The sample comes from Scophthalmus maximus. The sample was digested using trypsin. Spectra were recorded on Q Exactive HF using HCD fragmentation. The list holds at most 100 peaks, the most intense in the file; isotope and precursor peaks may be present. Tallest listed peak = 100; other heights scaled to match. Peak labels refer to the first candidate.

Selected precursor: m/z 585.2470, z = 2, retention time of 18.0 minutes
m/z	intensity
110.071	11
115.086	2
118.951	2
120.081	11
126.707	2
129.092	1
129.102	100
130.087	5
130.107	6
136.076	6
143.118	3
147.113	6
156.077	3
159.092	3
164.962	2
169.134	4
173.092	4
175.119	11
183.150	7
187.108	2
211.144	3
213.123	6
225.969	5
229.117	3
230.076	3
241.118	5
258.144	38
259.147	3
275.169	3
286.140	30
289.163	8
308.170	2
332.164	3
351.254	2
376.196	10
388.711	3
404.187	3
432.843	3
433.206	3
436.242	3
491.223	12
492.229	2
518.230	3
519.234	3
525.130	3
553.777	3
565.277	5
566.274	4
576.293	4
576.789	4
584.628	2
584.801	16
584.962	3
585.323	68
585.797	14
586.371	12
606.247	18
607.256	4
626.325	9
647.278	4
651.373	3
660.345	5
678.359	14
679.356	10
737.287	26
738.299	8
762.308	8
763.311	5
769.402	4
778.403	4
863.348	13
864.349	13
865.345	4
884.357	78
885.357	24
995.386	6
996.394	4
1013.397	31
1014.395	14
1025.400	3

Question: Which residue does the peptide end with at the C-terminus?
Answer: The residue is arginine (R).

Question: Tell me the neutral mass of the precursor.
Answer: Applying (m/z − 1.00728) × 2 yields 1168.479 Da.

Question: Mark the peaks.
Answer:
imm. F: 120.081
a1: 129.102
a1 isotope: 130.107
y1: 175.119
a2: 258.144
a2 isotope: 259.147
b2: 286.140
y2: 289.163
y3: 376.196
b3: 433.206
y4: 491.223
y4 isotope: 492.229
y5: 606.247
y6: 737.287
y7: 884.357
y7 isotope: 885.357
b8: 995.386
b8 isotope: 996.394
y8: 1013.397
y8 isotope: 1014.395

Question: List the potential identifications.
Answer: {"(+57.02)-VEFMDDSNR": "85%"}